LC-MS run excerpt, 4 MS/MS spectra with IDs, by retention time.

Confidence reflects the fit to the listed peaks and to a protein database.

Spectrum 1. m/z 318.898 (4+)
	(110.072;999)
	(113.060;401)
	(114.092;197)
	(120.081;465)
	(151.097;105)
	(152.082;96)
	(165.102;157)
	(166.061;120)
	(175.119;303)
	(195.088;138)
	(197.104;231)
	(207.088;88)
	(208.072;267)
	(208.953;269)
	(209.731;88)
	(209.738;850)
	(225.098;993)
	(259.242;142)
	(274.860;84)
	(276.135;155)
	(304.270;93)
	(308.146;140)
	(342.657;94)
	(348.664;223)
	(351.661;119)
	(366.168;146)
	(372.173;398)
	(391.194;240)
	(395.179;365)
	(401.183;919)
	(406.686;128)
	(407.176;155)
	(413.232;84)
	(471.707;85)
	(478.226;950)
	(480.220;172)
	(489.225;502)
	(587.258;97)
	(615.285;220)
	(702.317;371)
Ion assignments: {"110.07": "imm(H)", "225.10": "int(SH)", "478.23": "y4", "401.18": "y10 3+", "489.23": "y8 2+", "120.08": "imm(F)", "372.17": "y9 3+", "702.32": "y6", "175.12": "y1", "391.19": "y3", "197.10": "int(SH-CO)", "615.29": "y5", "480.22": "y8-H2O 2+", "276.14": "int(FQ)", "407.18": "y7-NH3 2+", "308.15": "y5 2+", "406.69": "y7-H2O 2+", "351.66": "y6 2+", "342.66": "y6-H2O 2+", "207.09": "int(SH-H2O)"}
Top hit: ASHFQSHSSER [99%]
Modifications: none
Theoretical neutral mass: 1271.5643 Da
Order not fixed by the main ion series: F4-Q5, S9-E10

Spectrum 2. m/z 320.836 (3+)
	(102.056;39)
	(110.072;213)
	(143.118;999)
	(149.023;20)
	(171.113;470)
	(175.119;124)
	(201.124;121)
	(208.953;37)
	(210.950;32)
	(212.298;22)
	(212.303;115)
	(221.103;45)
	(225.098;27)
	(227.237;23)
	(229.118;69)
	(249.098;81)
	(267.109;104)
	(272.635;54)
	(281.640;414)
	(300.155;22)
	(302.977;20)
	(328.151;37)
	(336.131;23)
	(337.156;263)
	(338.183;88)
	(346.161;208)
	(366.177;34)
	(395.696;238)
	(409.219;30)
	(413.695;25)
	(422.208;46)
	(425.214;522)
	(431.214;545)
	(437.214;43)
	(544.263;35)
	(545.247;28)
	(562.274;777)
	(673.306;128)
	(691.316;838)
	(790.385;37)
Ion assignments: {"143.12": "a2", "691.32": "y5", "562.27": "y4", "431.21": "y7 2+", "425.21": "y3", "171.11": "b2", "281.64": "y4 2+", "337.16": "y5-H2O 2+", "395.70": "y6 2+", "110.07": "imm(H)", "346.16": "y5 2+", "673.31": "y5-H2O", "175.12": "y1", "201.12": "int(VE-CO)", "267.11": "int(EH)", "338.18": "y2", "249.10": "int(EH-H2O)", "229.12": "int(VE)", "272.64": "y4-H2O 2+", "422.21": "y7-H2O 2+", "437.21": "int(AVEH)", "102.06": "imm(E)", "790.39": "y6", "544.26": "y4-H2O", "366.18": "int(VEH)", "545.25": "y4-NH3", "225.10": "int(HS)", "300.16": "int(AVE)"}
Top hit: VAVEHSYR [99%]
Modifications: none
Theoretical neutral mass: 959.4825 Da
Order not fixed by the main ion series: none

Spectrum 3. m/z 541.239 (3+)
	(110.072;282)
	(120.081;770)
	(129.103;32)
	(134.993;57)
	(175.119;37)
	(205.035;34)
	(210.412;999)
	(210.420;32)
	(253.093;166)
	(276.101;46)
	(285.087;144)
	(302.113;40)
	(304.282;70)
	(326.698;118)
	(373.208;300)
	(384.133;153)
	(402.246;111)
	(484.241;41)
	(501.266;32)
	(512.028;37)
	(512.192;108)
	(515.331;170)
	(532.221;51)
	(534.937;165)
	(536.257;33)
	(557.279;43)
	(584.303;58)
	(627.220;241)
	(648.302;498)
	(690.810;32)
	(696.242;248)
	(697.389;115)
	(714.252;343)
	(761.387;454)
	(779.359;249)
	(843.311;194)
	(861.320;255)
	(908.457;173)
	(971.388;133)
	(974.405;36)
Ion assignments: {"120.08": "imm(F)", "648.30": "y5", "761.39": "y6", "714.25": "b6", "373.21": "y3", "110.07": "imm(H)", "861.32": "b7", "696.24": "b6-H2O", "627.22": "b5", "843.31": "b7-H2O", "908.46": "y7", "253.09": "b2", "384.13": "b3", "697.39": "y6-CH4SO", "512.19": "b4", "584.30": "y5-CH4SO", "276.10": "int(M(ox)Q)", "484.24": "y4-NH3", "974.41": "b8", "536.26": "int(FLM(ox)Q)", "129.10": "y1-H2O", "501.27": "y4"}
Top hit: DHMQDSFLM(ox)QPEK [99%]
Modifications: oxidation on M9
Theoretical neutral mass: 1620.6912 Da
Order not fixed by the main ion series: D1-H2, P11-K13

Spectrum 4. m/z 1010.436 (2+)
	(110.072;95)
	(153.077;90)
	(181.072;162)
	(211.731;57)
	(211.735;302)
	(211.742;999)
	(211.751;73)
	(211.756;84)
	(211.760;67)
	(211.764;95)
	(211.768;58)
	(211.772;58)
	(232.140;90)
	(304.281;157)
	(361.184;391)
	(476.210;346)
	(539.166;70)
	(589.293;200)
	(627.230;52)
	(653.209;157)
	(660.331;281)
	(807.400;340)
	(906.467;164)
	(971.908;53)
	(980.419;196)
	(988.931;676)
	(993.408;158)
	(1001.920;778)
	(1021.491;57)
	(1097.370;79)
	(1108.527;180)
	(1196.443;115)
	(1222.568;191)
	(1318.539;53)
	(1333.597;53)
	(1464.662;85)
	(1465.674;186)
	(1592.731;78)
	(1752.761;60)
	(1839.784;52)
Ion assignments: {"1001.92": "precursor-NH3 2+", "361.18": "y3", "476.21": "y4", "807.40": "y7", "660.33": "y6", "589.29": "y5", "1222.57": "y11", "1108.53": "y10", "906.47": "y8", "181.07": "b1", "653.21": "b5-NH3", "1196.44": "b10-NH3", "110.07": "imm(H)", "153.08": "a1", "232.14": "y2", "1464.66": "y13", "1097.37": "b9-NH3", "1592.73": "y14", "539.17": "b4-NH3", "1752.76": "y15", "1021.49": "y9", "1333.60": "y12-NH3", "1839.78": "y16"}
Top hit: (carb)-HSC(cam)QNQNSDVFALDEGR [99%]
Modifications: carbamylation on the N-terminus and carbamidomethylation on C3
Theoretical neutral mass: 2018.8501 Da
Order not fixed by the main ion series: N5-Q6, G16-R17

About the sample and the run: The sample was taken from Homo sapiens. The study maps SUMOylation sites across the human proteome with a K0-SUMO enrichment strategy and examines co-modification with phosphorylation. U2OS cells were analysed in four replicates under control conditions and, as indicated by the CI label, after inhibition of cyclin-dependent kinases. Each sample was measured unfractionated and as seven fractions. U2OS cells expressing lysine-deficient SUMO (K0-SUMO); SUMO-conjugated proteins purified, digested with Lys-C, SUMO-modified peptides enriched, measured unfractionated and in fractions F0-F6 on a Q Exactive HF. Fragmentation type: HCD.